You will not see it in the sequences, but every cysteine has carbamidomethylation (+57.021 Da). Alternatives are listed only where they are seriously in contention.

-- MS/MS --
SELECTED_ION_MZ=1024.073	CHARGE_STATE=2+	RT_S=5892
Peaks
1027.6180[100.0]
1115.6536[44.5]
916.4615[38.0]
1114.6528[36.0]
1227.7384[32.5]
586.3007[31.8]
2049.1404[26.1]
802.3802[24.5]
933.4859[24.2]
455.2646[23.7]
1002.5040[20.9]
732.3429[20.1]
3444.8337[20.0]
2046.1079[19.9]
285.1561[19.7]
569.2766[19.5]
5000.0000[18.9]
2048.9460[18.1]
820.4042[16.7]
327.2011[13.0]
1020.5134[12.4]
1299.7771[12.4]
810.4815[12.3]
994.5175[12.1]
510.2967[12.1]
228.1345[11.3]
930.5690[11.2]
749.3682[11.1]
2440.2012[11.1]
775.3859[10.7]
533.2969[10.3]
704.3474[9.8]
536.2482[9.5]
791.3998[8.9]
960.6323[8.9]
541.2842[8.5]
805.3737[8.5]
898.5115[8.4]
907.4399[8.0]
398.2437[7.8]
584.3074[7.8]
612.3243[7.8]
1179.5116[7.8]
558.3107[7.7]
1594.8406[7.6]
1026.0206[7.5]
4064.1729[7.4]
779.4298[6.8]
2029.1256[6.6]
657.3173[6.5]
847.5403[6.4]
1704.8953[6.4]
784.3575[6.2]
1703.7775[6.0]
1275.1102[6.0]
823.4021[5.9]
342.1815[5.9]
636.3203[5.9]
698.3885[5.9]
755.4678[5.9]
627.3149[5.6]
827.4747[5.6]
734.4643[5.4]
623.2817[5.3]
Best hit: GNLIGMYALSPPLFELLAK - 99%
PTMs: none | Elemental formula: C97H155N21O25S | Calculated monoisotopic mass: 2046.1224 Da | Cleavages seen: 9 of 18 | Observed mass: 2046.131 Da
Fragment matches:
ion	m/z
y8	930.57
y9	1027.62
y10	1114.65
y11	1227.74
b3	285.16
b4	398.24
b5	455.26
b6	586.30
b7	749.37
b8	820.40
b9	933.49
b10	1020.51
b6-NH3	569.28
b7-NH3	732.34
b9-NH3	916.46
b10-H2O	1002.50
a6	558.31
internal PPLFE	584.31
y10 isotope	1115.65
Further peaks fit a co-eluting peptide: NLVQPLNYLSQAFDVVTK [z=2] - b2 228.13, b3 327.20, y7 779.43, y9 994.52, y14 1594.84

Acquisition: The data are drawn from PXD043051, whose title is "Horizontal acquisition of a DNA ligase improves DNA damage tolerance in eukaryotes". The analysed material came from Adineta vaga. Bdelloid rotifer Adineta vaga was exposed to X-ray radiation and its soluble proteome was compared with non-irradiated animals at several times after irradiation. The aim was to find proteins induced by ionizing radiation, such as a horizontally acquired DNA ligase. Experimental condition: material: whole animal soluble protein extract. The proteins were cleaved with trypsin. The peptides were measured on timsTOF Pro.